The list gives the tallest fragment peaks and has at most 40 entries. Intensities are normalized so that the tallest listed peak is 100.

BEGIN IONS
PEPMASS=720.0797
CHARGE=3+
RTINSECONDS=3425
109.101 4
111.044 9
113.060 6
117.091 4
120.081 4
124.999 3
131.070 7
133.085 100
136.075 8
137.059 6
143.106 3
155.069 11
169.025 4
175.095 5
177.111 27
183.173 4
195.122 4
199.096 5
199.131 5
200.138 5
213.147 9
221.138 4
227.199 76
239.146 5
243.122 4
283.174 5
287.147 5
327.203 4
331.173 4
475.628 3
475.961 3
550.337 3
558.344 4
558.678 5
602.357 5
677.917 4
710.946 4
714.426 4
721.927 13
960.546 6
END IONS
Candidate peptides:
1. QVPAYVISQVIGSTLAAATLR (prob. 60%)
Marked peaks: 602.36 (y6), 960.55 (y10), 200.14 (a2), 136.08 (Y immonium)

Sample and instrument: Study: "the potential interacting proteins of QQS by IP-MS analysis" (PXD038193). Organism of origin: Arabidopsis thaliana. Recorded for this sample: material: anthers; time: flower stage 12-15; genotype: QQS overexpression (35S:QQS-Flag); extract: anti-FLAG immunoprecipitation. The proteins were cleaved with trypsin. MS instrument: LTQ | fragmentation: HCD.